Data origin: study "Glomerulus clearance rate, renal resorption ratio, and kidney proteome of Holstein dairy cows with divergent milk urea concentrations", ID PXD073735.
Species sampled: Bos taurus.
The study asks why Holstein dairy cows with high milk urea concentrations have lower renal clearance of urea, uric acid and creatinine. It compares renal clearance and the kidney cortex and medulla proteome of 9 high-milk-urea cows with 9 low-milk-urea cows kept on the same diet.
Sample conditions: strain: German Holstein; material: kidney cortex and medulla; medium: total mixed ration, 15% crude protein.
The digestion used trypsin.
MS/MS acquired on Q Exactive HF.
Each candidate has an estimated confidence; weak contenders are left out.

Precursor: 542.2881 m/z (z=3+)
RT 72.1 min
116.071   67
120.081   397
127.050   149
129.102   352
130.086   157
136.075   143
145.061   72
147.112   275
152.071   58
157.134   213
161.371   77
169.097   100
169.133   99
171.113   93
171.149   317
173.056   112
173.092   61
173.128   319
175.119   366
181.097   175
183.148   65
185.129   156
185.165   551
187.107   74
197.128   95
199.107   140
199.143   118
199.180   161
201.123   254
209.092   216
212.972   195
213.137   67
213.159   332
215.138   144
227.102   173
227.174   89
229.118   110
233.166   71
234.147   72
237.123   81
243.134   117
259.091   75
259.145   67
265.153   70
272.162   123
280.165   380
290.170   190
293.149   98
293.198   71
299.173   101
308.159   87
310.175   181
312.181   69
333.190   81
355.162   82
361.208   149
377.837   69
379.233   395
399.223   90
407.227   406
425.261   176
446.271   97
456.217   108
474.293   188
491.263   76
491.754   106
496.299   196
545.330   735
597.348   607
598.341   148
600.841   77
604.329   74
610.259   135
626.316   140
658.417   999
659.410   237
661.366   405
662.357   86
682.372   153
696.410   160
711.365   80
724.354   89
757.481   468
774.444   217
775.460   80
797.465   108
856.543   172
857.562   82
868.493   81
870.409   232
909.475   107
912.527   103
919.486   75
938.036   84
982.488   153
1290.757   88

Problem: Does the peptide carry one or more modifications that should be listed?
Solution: None.

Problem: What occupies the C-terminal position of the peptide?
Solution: R, arginine.

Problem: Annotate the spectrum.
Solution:
171.113	a2+
175.119	y1+
181.097	b2-H2O+
199.107	b2+
213.137	y3++
290.170	y5-H2O++
299.173	y5++
312.181	y2+
425.261	y3+
456.217	b4+
491.263	y9-H2O++
491.754	y9-NH3++
496.299	y4+
597.348	y5+
626.316	b6+
696.410	y6+
797.465	y7+
868.493	y8+

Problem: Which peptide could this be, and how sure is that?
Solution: TPEQVAMATVTALHR, 0.99